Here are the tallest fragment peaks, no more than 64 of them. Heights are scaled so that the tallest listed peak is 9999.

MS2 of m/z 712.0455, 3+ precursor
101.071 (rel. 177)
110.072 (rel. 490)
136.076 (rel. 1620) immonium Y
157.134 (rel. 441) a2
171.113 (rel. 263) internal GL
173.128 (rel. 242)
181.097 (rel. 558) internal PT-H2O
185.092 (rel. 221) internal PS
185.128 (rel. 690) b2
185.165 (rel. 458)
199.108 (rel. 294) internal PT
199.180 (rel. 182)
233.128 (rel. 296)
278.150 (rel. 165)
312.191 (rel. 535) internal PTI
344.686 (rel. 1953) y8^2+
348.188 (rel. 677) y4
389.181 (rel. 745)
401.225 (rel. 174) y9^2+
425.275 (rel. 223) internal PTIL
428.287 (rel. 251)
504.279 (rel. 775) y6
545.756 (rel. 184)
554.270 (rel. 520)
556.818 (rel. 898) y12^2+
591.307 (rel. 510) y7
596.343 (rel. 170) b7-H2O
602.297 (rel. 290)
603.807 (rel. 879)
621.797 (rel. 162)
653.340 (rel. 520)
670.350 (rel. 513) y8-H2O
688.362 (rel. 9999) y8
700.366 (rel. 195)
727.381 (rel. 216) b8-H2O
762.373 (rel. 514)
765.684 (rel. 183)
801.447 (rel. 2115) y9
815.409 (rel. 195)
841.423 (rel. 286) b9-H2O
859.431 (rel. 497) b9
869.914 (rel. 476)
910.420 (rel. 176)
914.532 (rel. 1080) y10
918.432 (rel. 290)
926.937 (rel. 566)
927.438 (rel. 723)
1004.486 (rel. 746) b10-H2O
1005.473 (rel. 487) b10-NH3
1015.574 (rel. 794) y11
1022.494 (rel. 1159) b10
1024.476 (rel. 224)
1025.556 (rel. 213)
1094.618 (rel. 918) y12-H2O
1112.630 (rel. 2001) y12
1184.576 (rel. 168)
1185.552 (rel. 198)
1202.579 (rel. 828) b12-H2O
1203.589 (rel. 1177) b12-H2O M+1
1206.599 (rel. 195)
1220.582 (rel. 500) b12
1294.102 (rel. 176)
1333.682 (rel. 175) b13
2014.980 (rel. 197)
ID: LATGLGTMNYPTILPSGVGSGK
Probability correct: 0.90
Modified residues: none
Calculated monoisotopic mass: 2133.1140 Da
Mass error: +0.3 ppm
Explained intensity: 77%
Protein's organism: Homo sapiens
Neutral mass: 2133.115 Da
Order not shown by the fragments: L1-A2, T3-N9, G17-V18, G19-K22

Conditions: The sample analysed here came from Homo sapiens. Sample details: strain: U2OS; material: cells; method: Q Exactive HF; fraction: F6. Proteins were digested with trypsin. Which fragmentation method? HCD.